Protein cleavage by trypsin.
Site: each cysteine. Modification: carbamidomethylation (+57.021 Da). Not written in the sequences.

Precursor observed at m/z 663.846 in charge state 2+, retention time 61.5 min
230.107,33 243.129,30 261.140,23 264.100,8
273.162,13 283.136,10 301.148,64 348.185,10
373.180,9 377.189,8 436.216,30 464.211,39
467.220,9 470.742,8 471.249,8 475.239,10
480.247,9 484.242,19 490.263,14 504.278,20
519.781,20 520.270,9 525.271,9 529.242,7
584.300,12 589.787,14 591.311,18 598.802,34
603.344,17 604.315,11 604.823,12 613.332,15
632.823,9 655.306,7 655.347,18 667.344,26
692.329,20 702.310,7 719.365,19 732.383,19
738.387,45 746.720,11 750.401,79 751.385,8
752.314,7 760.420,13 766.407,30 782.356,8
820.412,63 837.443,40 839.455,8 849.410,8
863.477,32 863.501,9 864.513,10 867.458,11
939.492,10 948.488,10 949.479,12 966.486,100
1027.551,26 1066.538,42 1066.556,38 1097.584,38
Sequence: TQAYIDKFVEL
Chance of being right: 0.99
Bond coverage: 9 of 10
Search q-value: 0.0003
Peak assignments:
230.107,33 [b(2)+] 243.129,30 [y(2)-H2O+] 261.140,23 [y(2)+] 264.100,8 [?]
273.162,13 [?] 283.136,10 [b(3)-H2O+] 301.148,64 [b(3)+] 348.185,10 [?]
373.180,9 [?] 377.189,8 [?] 436.216,30 [a(4)+] 464.211,39 [b(4)+]
467.220,9 [?] 470.742,8 [?] 471.249,8 [?] 475.239,10 [b(8)-H2O++]
480.247,9 [?] 484.242,19 [b(8)++] 490.263,14 [internal DKFV] 504.278,20 [internal IDKF]
519.781,20 [?] 520.270,9 [internal YIDK] 525.271,9 [b(9)-NH3++] 529.242,7 [?]
584.300,12 [?] 589.787,14 [b(10)-NH3++] 591.311,18 [?] 598.802,34 [?]
603.344,17 [?] 604.315,11 [y(10)-H2O++] 604.823,12 [y(10)-NH3++] 613.332,15 [y(10)++]
632.823,9 [?] 655.306,7 [?] 655.347,18 [prec-NH3++] 667.344,26 [?]
692.329,20 [b(6)+] 702.310,7 [?] 719.365,19 [?] 732.383,19 [y(6)-H2O+]
738.387,45 [?] 746.720,11 [?] 750.401,79 [y(6)+] 751.385,8 [?]
752.314,7 [?] 760.420,13 [?] 766.407,30 [?] 782.356,8 [?]
820.412,63 [b(7)+] 837.443,40 [?] 839.455,8 [?] 849.410,8 [?]
863.477,32 [y(7)+] 863.501,9 [?] 864.513,10 [?] 867.458,11 [?]
939.492,10 [?] 948.488,10 [?] 949.479,12 [b(8)-H2O+] 966.486,100 [?]
1027.551,26 [?] 1066.538,42 [?] 1066.556,38 [b(9)+] 1097.584,38 [y(9)+]